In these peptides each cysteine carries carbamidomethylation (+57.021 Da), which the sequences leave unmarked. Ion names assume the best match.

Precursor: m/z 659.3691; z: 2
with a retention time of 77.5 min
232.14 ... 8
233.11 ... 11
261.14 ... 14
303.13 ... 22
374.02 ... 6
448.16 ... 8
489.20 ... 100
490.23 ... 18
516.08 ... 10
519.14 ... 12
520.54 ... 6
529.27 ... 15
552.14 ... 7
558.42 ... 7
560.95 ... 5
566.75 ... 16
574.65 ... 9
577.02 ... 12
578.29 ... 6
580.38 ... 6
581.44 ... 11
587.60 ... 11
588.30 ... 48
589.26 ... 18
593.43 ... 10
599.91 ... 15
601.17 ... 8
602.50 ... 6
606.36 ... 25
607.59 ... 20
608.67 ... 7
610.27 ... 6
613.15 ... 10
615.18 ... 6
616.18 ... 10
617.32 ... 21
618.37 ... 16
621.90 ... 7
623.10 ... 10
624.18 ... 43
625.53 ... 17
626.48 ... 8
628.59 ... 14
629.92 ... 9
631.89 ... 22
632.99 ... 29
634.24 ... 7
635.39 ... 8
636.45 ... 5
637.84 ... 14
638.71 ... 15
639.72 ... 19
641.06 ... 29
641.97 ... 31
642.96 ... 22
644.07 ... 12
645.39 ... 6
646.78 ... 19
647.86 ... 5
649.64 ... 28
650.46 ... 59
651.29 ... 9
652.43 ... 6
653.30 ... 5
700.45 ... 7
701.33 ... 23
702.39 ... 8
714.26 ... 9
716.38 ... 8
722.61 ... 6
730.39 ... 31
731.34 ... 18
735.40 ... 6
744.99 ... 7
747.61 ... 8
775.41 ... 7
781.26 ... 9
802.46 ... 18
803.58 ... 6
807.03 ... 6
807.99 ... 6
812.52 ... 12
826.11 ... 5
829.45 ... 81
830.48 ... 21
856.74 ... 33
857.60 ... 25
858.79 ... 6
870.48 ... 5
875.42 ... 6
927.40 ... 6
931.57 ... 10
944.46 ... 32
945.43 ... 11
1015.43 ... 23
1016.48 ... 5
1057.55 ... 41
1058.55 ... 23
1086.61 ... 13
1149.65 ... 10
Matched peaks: {"y4 or b4": 489.20, "y7": 829.45, "parent-H2O++": 650.46, "y5": 588.30, "y9": 1057.55, "y8": 944.46, "b6": 730.39, "y6": 701.33, "y9 isotope": 1058.55, "b8": 1015.43, "y3": 303.13, "b5": 617.32, "y7 isotope": 830.48, "y5 isotope": 589.26, "b6 isotope": 731.34, "y9++": 529.27, "b2": 261.14, "b9": 1086.61, "a2": 233.11, "y8 isotope": 945.43, "y2": 232.14, "y6 isotope": 702.39, "y8-NH3": 927.40, "b8 isotope": 1016.48}
Matches:
- LFLDQIVWAGR (confident, 99%)
Modified residues: none | Formula: C63H96N16O15 | Explained intensity: 42% | Bond coverage: 7 of 10 | Precursor neutral mass: 1316.724 Da | Order not shown by the fragments: L1-F2, V7-W8, G10-R11

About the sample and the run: Proteolytic enzyme: trypsin. Ions fragmented via CID. Fragment m/z values are accurate only to about 0.5.